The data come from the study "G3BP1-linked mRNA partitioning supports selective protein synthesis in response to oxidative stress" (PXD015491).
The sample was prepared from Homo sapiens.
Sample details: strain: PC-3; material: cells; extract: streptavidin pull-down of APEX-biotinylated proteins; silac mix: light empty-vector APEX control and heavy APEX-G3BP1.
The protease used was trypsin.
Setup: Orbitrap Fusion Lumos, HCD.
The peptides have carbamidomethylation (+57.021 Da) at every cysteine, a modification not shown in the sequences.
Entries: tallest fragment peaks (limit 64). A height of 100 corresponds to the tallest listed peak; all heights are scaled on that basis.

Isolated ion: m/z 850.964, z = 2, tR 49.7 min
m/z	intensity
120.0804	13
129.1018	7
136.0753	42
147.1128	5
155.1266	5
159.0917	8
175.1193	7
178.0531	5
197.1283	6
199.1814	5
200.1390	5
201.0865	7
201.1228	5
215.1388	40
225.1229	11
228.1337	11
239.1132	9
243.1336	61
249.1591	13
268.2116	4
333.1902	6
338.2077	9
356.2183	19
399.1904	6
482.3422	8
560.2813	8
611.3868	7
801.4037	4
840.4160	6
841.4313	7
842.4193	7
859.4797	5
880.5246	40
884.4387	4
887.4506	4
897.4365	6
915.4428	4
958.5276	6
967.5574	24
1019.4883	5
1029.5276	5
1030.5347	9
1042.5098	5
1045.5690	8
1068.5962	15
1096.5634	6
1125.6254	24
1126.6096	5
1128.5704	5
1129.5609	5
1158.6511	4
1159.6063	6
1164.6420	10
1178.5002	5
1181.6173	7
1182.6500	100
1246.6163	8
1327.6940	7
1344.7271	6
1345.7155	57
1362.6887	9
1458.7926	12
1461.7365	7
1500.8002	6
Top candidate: ELLYGGTSPTAETILK[+8.0142]
Match confidence: 0.99
Could also be: nothing close
Mods: a heavy SILAC label on K16 | Intensity explained: 64% | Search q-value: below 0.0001 | Order not fixed by the main ion series: E1-L2, P9-A11, T13-I14
Annotation: 155.1266: y1, 268.2116: y2, 482.3422: y4, 611.3868: y5, 880.5246: y8, 967.5574: y9, 1068.5962: y10, 1125.6254: y11, 1182.6500: y12, 1345.7155: y13, 1458.7926: y14, 243.1336: b2, 356.2183: b3, 1164.6420: y12-H2O, 1327.6940: y13-H2O, 225.1229: b2-H2O, 338.2077: b3-H2O, 215.1388: a2, 201.0865: internal AE, 399.1904: internal PTAE, 136.0753: imm(Y)